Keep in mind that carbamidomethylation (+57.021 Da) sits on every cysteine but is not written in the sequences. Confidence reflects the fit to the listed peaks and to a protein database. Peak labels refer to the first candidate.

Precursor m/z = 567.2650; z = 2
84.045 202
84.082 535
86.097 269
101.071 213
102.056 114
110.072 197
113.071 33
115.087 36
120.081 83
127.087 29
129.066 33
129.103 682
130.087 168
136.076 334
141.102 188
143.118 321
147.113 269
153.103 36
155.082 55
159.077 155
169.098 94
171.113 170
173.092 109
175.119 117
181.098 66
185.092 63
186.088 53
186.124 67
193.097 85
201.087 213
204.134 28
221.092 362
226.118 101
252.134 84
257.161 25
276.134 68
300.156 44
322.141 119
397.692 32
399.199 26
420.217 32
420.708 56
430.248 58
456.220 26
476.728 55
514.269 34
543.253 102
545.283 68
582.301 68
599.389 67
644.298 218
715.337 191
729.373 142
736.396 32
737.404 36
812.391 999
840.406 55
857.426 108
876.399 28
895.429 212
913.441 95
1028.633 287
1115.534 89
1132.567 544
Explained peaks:
84.082  imm. K-17
110.072  imm. H
129.103  y1-18
130.087  y1-17
136.076  imm. Y
147.113  y1
193.097  a2
221.092  b2
322.141  b3
397.692  y8-18^2+
399.199  y3
456.220  y4
476.728  y10-18^2+
543.253  y5
644.298  y6
715.337  y7
812.391  y8
895.429  y9-18
913.441  y9
First choice: YGTPATSGHDK
Confidence: confident, 99%
Competing matches: nothing close
Mods: none | Molecular formula: C48H72N14O18 | Calculated mass: 1132.5149 Da | Explained intensity: 50% | Bonds covered: 8 of 10 | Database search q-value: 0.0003 | From protein: Sodium/hydrogen exchanger 7 (Slc9a7, Q8BLV3) | Protein's organism: Mus musculus | Residues whose order the peaks leave open: Y1-G2, H9-D10

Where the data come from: The biological material was derived from Mus musculus. Experimental condition: strain: NOD; material: pancreatic islets. Peptides were generated by digestion with trypsin. Recorded on timsTOF. Fragment peaks have been charge-reduced to 1+ wherever their charge could be determined.